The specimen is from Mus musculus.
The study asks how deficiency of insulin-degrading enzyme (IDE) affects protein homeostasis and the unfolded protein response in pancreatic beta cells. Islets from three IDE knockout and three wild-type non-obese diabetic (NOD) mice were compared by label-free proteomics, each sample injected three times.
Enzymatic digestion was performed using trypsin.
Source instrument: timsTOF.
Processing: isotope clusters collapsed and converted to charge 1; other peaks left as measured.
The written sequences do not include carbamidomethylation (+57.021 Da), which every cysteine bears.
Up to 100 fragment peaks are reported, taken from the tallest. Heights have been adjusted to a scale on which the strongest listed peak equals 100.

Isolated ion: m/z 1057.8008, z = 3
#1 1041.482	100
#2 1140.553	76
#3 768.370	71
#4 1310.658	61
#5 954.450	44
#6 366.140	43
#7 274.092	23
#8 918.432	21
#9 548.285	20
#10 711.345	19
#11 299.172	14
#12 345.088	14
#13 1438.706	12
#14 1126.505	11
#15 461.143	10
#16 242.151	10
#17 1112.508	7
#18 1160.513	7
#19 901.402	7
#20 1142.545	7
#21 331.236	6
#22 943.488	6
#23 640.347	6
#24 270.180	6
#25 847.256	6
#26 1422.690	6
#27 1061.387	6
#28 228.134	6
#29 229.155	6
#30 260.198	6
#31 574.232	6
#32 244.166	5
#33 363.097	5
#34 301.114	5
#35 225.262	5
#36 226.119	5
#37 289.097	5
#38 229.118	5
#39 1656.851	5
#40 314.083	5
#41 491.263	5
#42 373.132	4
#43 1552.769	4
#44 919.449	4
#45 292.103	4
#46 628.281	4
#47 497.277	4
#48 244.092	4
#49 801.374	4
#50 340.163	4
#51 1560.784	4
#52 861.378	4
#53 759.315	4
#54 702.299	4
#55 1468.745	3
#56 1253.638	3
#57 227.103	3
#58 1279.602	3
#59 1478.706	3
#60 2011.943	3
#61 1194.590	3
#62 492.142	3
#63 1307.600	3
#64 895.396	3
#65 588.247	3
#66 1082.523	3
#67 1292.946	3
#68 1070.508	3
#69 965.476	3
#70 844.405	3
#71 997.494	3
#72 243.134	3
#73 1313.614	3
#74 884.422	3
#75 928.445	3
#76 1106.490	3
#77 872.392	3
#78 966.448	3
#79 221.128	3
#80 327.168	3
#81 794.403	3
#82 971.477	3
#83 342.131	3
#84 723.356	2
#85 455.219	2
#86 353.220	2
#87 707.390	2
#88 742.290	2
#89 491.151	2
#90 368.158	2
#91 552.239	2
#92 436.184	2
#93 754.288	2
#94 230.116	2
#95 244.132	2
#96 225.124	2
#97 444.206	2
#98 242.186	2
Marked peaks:
| m/z | ion |
|---|---|
| 260.20 | y2+ +LK |
| 331.24 | y3+ +A |
| 491.26 | y4+ +C |
| 548.29 | y5+ +G |
| 711.35 | y6+ +Y |
| 768.37 | y7+ +G |
| 954.45 | y8+ +W |
| 1041.48 | y9+ +S |
| 1140.55 | y10+ +V |
| 1253.64 | y11+ +I |
| 1310.66 | y12+ +G |
| 1438.71 | y13+ +Q |
| 2011.94 | y18+ |
| 363.10 | b3+ +DSC |
| 492.14 | b4+ +Q(deam) |
| 1061.39 | b11+ |
| 242.19 | y2-H2O+ |
| 345.09 | b3-H2O+ |
| 847.26 | b9-H2O+ |
| 242.15 | int. QL |
| 270.18 | int. GIV |
| 289.10 | int. GCA |
| 299.17 | int. GQL |
| 301.11 | int. N(deam)GQ |
| 353.22 | int. GPVV |
| 461.14 | int. CN(deam)GQ |
| 628.28 | int. PVVCN(deam)G |
Possible peptides:
1. DSCQ(deam)GDSGGPVVCN(deam)GQLQGIVSWGYGCALK [more likely than not]
2. DSCQ(deam)GDSGGPVVCNGQ(deam)LQGIVSWGYGCALK [less likely]
Observed mass: 3170.381 Da